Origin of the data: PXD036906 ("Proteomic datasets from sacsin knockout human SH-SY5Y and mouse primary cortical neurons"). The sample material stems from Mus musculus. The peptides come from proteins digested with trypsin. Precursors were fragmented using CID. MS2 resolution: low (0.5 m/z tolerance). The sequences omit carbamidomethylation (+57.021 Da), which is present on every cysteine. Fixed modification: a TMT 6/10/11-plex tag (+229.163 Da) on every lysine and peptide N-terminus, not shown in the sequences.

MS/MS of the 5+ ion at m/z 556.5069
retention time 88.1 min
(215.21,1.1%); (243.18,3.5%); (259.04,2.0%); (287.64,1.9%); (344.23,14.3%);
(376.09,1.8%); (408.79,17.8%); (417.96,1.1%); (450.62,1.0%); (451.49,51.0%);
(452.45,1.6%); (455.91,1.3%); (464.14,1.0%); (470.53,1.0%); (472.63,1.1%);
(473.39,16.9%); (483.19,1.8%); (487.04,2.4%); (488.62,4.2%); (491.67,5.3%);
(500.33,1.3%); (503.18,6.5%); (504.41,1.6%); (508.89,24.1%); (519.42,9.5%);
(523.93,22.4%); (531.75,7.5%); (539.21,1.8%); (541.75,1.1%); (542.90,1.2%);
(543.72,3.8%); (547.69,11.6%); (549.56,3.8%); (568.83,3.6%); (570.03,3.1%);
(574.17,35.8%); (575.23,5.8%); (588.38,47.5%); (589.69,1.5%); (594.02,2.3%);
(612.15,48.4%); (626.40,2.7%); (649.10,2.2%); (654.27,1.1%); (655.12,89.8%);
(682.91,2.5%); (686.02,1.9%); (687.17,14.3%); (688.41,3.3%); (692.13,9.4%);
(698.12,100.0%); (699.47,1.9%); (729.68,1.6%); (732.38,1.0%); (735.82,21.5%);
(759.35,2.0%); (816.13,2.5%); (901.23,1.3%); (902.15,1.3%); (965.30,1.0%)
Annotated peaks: b5²⁺ at 344.23, b6²⁺ at 408.79, b7²⁺ at 473.39, y10³⁺ at 488.62, b3 at 503.18, b8²⁺ at 508.89, y11³⁺ at 531.75, y7²⁺ at 568.83, b4 at 574.17, b4+i at 575.23, y13³⁺ at 588.38, b10²⁺ at 594.02, y14³⁺ at 612.15, y8²⁺ at 626.40, y15³⁺ at 655.12, y9²⁺ at 682.91, b5 at 687.17, y16-H2O³⁺ at 692.13, y16³⁺ at 698.12, y17³⁺ at 735.82, b6 at 816.13
Possible peptides:
1. SDAALEEAVAEVLDHRPIEQK (99%)
Theoretical neutral mass: 2777.4965 Da
Precursor error: +0.6 ppm
Bond coverage: 11 of 20
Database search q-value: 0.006
Source protein: Exopolyphosphatase PRUNE1 (Prune1, Q8BIW1)
Location: 113-133
Protein's organism: Mus musculus
Precursor neutral mass: 2777.498 Da